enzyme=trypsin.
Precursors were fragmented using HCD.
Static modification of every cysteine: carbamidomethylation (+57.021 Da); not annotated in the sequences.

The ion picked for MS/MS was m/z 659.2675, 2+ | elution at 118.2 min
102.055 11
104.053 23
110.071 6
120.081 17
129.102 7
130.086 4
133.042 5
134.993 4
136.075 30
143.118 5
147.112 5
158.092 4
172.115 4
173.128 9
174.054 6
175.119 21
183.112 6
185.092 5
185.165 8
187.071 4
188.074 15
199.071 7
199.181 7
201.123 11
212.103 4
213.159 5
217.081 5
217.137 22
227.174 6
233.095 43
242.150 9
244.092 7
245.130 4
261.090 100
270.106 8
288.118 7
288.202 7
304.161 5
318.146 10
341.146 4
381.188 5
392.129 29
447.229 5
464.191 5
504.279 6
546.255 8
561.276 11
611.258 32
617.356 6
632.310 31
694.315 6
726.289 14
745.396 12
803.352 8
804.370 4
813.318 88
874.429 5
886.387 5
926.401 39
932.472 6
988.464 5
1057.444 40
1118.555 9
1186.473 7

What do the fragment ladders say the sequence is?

A neutral mass of 1316.520 Da follows from the precursor at m/z 659.2675 with charge 2+.

y series from the C-terminal end, starting value H2O + H+ (19.018):
y1 175.119: +156.101 = R
y2 304.161: +129.042 = E
y3 464.191: +160.030 = C(+57.02)
y4 611.258: +147.067 = F
y5 726.289: +115.031 = D
y6 813.318: +87.029 = S
y7 926.401: +113.083 = L/I
y8 1057.444: +131.043 = M
Step from the last y ion to MH+: 260.08 = a gap that could be E + M

The b-ion series, read from the N-terminus, with a start of 1.007 (one proton):
b2 261.090: +260.083 = a gap that could be E + M
b3 392.129: +131.039 = M

Partial sequence: [gap 260.083]MLSDFCER. Any L could be I.

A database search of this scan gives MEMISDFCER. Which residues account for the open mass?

ME accounts for the 260.083 gap (calc. 260.083).
Its calculated mass is 1316.520 Da, and the precursor gives 1316.520.

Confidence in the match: 0.99
What each peak is: y1 175.119 | y2 304.161 | y3 464.191 | y4 611.258 | y5 726.289 | y6 813.318 | y7 926.401 | y8 1057.444 | b2 261.090 | b3 392.129 | y1-NH3 158.092 | a2 233.095 | internal IS-CO 173.128 | internal IS-H2O 183.112 | internal IS 201.123 | internal MI-CO 217.137 | internal MI 245.130 | immonium E 102.055 | immonium M 104.053 | immonium F 120.081 | immonium C(cam) 133.042